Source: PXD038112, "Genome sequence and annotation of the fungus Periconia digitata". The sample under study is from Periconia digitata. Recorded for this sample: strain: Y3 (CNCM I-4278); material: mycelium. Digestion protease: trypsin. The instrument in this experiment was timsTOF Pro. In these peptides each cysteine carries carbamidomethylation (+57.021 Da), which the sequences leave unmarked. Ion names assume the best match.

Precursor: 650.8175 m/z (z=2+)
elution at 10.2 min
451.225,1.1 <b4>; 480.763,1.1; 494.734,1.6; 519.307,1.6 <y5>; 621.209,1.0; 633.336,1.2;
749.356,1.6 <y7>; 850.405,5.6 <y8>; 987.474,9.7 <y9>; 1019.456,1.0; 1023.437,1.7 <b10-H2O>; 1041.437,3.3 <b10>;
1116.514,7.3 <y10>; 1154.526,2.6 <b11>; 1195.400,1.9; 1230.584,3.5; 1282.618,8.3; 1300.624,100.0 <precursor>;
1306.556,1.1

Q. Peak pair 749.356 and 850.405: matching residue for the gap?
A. A gap of 101.049 fits threonine (T), residue mass 101.048.

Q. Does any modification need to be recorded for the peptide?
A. Modifications to report: none.

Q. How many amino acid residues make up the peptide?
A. It contains 12 residues.

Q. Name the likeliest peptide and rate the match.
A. ALEHTDDTSAIK (prob. 0.99)